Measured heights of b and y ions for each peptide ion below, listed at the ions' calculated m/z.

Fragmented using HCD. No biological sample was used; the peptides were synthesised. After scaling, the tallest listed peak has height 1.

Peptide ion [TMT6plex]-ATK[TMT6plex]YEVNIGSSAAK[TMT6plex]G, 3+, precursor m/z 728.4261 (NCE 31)
Mz 301.207 Int 0.05 (b1)
Mz 380.260 Int 0.04 (b3++)
Mz 433.297 Int 0.12 (y2)
Mz 461.792 Int 0.03 (b4++)
Mz 504.334 Int 0.18 (y3)
Mz 526.313 Int 0.49 (b5++)
Mz 575.371 Int 0.16 (y4)
Mz 575.847 Int 0.26 (b6++)
Mz 632.869 Int 1.00 (b7++)
Mz 662.403 Int 0.20 (y5)
Mz 689.411 Int 0.56 (b8++)
Mz 717.922 Int 0.29 (b9++)
Mz 749.435 Int 0.16 (y6)
Mz 761.438 Int 0.19 (b10++)
Mz 804.953 Int 0.12 (b11++)
Mz 806.457 Int 0.64 (y7)
Mz 840.472 Int 0.12 (b12++)
Mz 875.991 Int 0.05 (b13++)
Mz 919.541 Int 0.12 (y8)
Mz 942.036 Int 0.05 (y14++)
Mz 1033.584 Int 0.13 (y9)
Mz 1051.619 Int 0.03 (b5)
Mz 1132.652 Int 0.05 (y10)
Mz 1150.687 Int 0.03 (b6)
Mz 1264.730 Int 0.05 (b7)

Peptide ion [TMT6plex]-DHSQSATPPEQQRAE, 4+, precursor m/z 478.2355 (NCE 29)
Mz 148.060 Int 0.04 (y1)
Mz 316.162 Int 0.02 (y5++)
Mz 345.197 Int 0.02 (b1)
Mz 375.199 Int 0.05 (y3)
Mz 392.693 Int 0.05 (b5++)
Mz 428.212 Int 0.09 (b6++)
Mz 429.209 Int 0.07 (y7++)
Mz 477.736 Int 0.40 (y8++)
Mz 478.735 Int 1.00 (b7++)
Mz 503.257 Int 0.20 (y4)
Mz 527.262 Int 0.07 (b8++)
Mz 588.294 Int 0.02 (b14+++)
Mz 631.316 Int 0.28 (y5)
Mz 640.309 Int 0.08 (b10++)
Mz 760.358 Int 0.06 (y6)
Mz 857.411 Int 0.08 (y7)
Mz 956.464 Int 0.02 (b7)

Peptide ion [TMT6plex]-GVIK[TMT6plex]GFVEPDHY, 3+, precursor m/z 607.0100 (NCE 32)
Mz 182.081 Int 0.02 (y1)
Mz 287.192 Int 0.02 (b1)
Mz 319.140 Int 0.28 (y2)
Mz 386.260 Int 0.04 (b2)
Mz 428.805 Int 0.05 (b4++)
Mz 434.167 Int 0.03 (y3)
Mz 457.315 Int 0.08 (b5++)
Mz 499.344 Int 0.03 (b3)
Mz 530.850 Int 0.26 (b6++)
Mz 531.220 Int 0.15 (y4)
Mz 580.384 Int 0.28 (b7++)
Mz 644.905 Int 0.84 (b8++)
Mz 660.262 Int 0.01 (y5)
Mz 693.431 Int 0.04 (b9++)
Mz 750.945 Int 1.00 (b10++)
Mz 819.474 Int 0.01 (b11++)

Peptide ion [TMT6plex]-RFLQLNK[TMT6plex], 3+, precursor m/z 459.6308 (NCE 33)
Mz 193.639 Int 0.12 (b1++)
Mz 245.663 Int 0.05 (y2++)
Mz 267.173 Int 0.08 (b2++)
Mz 302.205 Int 0.04 (y3++)
Mz 323.716 Int 0.12 (b3++)
Mz 366.234 Int 0.01 (y4++)
Mz 376.276 Int 0.41 (y1)
Mz 386.271 Int 0.06 (b1)
Mz 387.745 Int 0.42 (b4++)
Mz 444.287 Int 0.18 (b5++)
Mz 490.319 Int 1.00 (y2)
Mz 501.308 Int 0.23 (b6++)
Mz 533.340 Int 0.02 (b2)
Mz 603.403 Int 0.49 (y3)
Mz 646.424 Int 0.10 (b3)
Mz 731.461 Int 0.07 (y4)
Mz 774.482 Int 0.05 (b4)
Mz 844.545 Int 0.03 (y5)
Mz 887.566 Int 0.03 (b5)
Mz 991.614 Int 0.02 (y6)
Mz 1001.609 Int 0.02 (b6)